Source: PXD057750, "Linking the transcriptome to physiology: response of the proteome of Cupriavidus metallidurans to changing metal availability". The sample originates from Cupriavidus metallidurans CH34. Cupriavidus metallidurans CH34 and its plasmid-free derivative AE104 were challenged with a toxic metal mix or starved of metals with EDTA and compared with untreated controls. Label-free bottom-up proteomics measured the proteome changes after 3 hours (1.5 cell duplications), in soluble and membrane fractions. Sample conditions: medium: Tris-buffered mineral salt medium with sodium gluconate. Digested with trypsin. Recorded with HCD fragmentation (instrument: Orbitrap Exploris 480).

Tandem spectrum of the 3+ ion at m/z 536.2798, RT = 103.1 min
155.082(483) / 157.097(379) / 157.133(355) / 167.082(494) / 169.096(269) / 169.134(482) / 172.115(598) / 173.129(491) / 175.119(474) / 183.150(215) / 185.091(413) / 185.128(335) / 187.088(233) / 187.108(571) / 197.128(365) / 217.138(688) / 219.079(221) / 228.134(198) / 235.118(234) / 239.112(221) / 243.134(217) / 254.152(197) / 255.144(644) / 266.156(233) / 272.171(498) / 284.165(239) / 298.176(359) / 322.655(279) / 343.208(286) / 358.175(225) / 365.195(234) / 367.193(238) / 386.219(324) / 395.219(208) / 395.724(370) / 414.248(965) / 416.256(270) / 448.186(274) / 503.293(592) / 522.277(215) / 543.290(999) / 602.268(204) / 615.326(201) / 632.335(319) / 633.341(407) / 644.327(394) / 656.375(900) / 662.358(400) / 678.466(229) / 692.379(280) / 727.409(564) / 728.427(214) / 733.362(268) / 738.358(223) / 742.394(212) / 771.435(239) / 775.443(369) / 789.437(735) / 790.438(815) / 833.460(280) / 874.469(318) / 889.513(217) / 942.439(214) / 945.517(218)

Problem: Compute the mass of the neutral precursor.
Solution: The calculation (m/z − 1.00728) × 3 returns 1605.818 Da.

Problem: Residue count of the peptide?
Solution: Peptide length = 16 residues.

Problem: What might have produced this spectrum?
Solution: M[+15.9949]ASAAITAFALEAAPR (prob. 99%)

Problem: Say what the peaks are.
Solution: b2-CH4SO (155.082) | y1 (175.119) | b2 (219.079) | y2-NH3 (255.144) | y2 (272.171) | y3 (343.208) | y4 (414.248) | b5 (448.186) | y5 (543.290) | y6 (656.375) | y7 (727.409) | b8 (733.362) | y8 (874.469) | y9 (945.517)

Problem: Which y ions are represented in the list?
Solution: y1, y2, y3, y4, y5, y6, y7, y8 and y9.

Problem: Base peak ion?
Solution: The signal at m/z 543.290 is annotated y5: the last 5 residues (EAAPR), charge 1+.

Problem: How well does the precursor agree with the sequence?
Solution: Against the calculated m/z of 536.2801, the error is -0.6 ppm.

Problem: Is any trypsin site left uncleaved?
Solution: Missed cleavages: none.